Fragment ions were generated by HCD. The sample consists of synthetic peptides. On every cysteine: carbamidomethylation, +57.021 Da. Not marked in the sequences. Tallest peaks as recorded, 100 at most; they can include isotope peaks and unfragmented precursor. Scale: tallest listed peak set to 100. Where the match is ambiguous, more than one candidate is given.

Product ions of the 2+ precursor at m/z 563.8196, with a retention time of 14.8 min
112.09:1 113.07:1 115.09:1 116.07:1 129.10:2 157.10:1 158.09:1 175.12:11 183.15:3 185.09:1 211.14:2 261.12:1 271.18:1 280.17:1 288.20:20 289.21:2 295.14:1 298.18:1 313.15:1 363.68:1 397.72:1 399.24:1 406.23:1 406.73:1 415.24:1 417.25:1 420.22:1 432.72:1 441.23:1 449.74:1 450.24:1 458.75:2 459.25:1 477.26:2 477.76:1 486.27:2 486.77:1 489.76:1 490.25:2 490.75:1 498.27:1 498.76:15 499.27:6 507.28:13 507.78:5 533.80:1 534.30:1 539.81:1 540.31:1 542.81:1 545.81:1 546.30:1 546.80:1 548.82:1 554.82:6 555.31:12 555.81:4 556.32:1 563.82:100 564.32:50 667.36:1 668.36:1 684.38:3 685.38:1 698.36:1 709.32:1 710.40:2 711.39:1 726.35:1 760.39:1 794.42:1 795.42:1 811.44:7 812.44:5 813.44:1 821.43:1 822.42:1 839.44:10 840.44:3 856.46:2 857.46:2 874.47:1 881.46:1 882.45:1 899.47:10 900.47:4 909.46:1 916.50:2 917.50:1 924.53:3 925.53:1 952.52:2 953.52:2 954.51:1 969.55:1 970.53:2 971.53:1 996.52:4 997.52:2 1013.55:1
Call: LPSQQREIR (confidence 0.99)
Theoretical neutral mass: 1125.6255 Da | Precursor error: -0.7 ppm | Matched intensity: 89% | Neutral mass: 1125.625 Da
Marked peaks:
112.09: Imm-R-NH3
157.10: internal PS-CO
158.09: y(1)-NH3+
175.12: y(1)+
183.15: a(2)+
185.09: internal PS
211.14: b(2)+
271.18: y(2)-NH3+
280.17: b(3)-H2O+
288.20: y(2)+
289.21: y(2)+ isotope
295.14: internal PSQ-H2O
298.18: b(3)+
313.15: internal PSQ
399.24: y(3)-H2O+
406.23: y(6)-H2O++
406.73: y(6)-NH3++
415.24: y(6)++
417.25: y(3)+
420.22: b(7)++
449.74: y(7)-H2O++
450.24: y(7)-NH3++
458.75: y(7)++
459.25: y(7)++ isotope
498.27: y(8)-H2O++
498.76: y(8)-NH3++
499.27: y(8)-NH3++ isotope
507.28: y(8)++
507.78: y(8)++ isotope
554.82: parent-H2O++
555.31: parent-NH3++
555.81: parent-NH3++ isotope
556.32: y(4)-NH3+
563.82: parent++
564.32: parent++ isotope
684.38: y(5)-NH3+
685.38: y(5)-NH3+ isotope
710.40: b(6)+
726.35: internal PSQQRE
811.44: a(7)+
812.44: a(7)+ isotope
821.43: b(7)-H2O+
822.42: b(7)-NH3+
839.44: b(7)+
840.44: b(7)+ isotope
899.47: y(7)-NH3+
900.47: y(7)-NH3+ isotope
916.50: y(7)+
917.50: y(7)+ isotope
924.53: a(8)+
925.53: a(8)+ isotope
952.52: b(8)+
953.52: b(8)+ isotope
996.52: y(8)-NH3+
997.52: y(8)-NH3+ isotope
1013.55: y(8)+